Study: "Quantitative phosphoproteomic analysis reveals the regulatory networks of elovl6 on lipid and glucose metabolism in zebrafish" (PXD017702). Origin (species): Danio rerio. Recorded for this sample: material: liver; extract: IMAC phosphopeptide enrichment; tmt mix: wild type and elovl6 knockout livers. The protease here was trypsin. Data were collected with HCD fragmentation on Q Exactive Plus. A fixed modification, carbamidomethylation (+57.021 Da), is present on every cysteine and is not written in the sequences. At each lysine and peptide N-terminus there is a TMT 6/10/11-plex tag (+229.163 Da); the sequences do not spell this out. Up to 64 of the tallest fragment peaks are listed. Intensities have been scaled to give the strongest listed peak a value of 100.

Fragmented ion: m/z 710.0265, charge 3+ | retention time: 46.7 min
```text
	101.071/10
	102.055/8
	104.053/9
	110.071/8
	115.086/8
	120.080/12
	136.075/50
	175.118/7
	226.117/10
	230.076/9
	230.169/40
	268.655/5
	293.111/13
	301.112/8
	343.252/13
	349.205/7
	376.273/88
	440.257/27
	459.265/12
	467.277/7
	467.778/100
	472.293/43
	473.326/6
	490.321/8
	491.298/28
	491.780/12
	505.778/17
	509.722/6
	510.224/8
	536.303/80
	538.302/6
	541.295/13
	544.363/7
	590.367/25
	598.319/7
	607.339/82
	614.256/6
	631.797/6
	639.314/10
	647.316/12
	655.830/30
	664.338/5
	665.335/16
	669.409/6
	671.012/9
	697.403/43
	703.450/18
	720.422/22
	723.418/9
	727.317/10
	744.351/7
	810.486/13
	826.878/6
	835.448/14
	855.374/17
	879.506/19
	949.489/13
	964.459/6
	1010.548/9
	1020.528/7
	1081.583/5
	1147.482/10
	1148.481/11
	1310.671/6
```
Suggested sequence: LEPQIS(+79.97)MANDLACK
Confidence: very strong
Molecular formula: C82[13C]8H153N20[15N]2O30PS2; Calculated monoisotopic mass: 2127.0511 Da; Precursor mass error: +3.1 ppm; Explained intensity: 48%; Bonds covered: 11 of 13; From protein: Perilipin (plin2, F1QWT0); Residues: 88-101; Taxon: Danio rerio; Measured neutral mass: 2127.058 Da; Order taken from the database: P3-Q4, S6-M7
Interpreted peaks:
y1 376.27
y2 536.30
y2 2+ 268.66
y3 607.34
y4 720.42
y5 835.45
y6 949.49
y7 1020.53
b1 343.25
b2 472.29
b4 697.40
b5 810.49
b6-H3PO4 879.51
b7-H3PO4 1010.55
b8-H3PO4 1081.58
a4 669.41
int(PQ) 226.12
int(ND) 230.08
int(AND) 301.11
imm. Q 101.07
imm. E 102.06
imm. M 104.05
whole tag 230.17